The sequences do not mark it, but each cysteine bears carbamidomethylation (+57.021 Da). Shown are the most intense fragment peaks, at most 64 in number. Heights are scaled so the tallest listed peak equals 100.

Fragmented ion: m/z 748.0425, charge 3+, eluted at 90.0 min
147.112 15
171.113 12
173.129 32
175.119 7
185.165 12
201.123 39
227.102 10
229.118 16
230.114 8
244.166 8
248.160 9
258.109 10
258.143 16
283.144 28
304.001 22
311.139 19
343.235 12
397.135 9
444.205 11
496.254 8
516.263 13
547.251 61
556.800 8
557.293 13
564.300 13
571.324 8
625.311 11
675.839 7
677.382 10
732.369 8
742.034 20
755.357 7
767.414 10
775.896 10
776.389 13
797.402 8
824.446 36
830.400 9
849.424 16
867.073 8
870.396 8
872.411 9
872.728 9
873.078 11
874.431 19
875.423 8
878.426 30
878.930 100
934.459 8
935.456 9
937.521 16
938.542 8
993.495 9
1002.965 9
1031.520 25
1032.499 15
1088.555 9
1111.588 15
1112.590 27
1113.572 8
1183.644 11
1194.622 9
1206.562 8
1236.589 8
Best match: QESSLFSLTFAPHGYTEVTK
Estimated confidence: 0.99
Elemental formula: C102H152N24O33
Theoretical neutral mass: 2241.0954 Da
Matched intensity: 22%
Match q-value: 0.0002
Precursor neutral mass: 2241.106 Da
Residues the ladder does not order: Q1-E2, S3-L5, F10-A11, G14-V18
Annotated peaks:
147.112  y1+
230.114  a2+
248.160  y2+
258.109  b2+
516.263  y9++
625.311  y11++
675.839  y12++
732.369  y13++
742.034  p-H2O+++
775.896  y14++
797.402  y7+
849.424  y15++
874.431  b8-H2O+
875.423  b8-NH3+
934.459  y8+
935.456  y8+ isotope
993.495  b9+
1031.520  y9+

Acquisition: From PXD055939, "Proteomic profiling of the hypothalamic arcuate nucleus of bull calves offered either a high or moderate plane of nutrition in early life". Organism of origin: Bos taurus. The study asks how a high versus moderate plane of nutrition from 2 to 12 weeks of age affects the proteome of the hypothalamic arcuate nucleus in dairy bull calves, in the context of earlier reproductive development. Arcuate nucleus tissue was collected at 12 weeks of age from calves in both diet groups and analysed by label-free proteomics, alongside miRNA and mRNA sequencing. Digest: trypsin. Instrument and fragmentation method: Q Exactive HF, HCD.